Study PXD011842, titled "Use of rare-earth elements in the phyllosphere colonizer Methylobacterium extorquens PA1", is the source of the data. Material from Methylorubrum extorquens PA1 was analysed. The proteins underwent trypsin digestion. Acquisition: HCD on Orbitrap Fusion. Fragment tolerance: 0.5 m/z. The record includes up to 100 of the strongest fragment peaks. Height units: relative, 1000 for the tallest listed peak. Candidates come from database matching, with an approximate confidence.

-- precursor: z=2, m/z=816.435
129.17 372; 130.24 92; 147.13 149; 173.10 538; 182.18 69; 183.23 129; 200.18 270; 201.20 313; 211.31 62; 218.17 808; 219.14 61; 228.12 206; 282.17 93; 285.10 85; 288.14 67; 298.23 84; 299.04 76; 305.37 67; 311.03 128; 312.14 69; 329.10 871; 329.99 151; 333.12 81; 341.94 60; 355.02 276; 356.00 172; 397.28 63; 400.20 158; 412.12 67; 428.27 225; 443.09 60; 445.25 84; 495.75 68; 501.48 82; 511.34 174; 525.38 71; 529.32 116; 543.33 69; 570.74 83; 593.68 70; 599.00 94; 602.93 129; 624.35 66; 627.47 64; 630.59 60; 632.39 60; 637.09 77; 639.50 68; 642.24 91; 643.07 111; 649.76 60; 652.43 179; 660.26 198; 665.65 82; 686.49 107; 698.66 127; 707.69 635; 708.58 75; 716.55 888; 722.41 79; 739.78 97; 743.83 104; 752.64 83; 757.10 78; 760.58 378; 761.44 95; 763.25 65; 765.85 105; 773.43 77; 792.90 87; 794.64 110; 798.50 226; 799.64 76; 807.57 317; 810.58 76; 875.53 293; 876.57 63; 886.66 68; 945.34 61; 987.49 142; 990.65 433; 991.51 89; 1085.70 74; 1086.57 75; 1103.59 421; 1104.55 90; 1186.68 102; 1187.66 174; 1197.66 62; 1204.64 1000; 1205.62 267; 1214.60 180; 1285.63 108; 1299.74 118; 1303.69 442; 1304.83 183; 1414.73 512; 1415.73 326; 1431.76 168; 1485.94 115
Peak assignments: [(147.13, "y1"), (218.17, "y2"), (333.12, "y3"), (760.58, "y7"), (875.53, "y8"), (990.65, "y9"), (495.75, "y9^2"), (1103.59, "y10"), (1204.64, "y11"), (602.93, "y11^2"), (1303.69, "y12"), (652.43, "y12^2"), (1431.76, "y13"), (716.55, "y13^2"), (765.85, "y14^2"), (201.20, "b2"), (329.10, "b3"), (428.27, "b4"), (529.32, "b5"), (1186.68, "b11"), (1299.74, "b12"), (1414.73, "b13"), (129.17, "y1-18"), (200.18, "y2-18"), (686.49, "y6-17"), (1086.57, "y10-17"), (1187.66, "y11-17"), (183.23, "b2-18"), (511.34, "b5-18"), (624.35, "b6-18"), (173.10, "a2"), (400.20, "a4"), (807.57, "p-18^2"), (761.44, "y7 isotope"), (876.57, "y8 isotope"), (991.51, "y9 isotope"), (1104.55, "y10 isotope"), (1205.62, "y11 isotope"), (1304.83, "y12 isotope"), (1415.73, "b13 isotope")]
Candidates:
- TVQVTLDDGRTLDAK | 99%
PTMs: none
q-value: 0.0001
Stretches of unproven order: G9-T11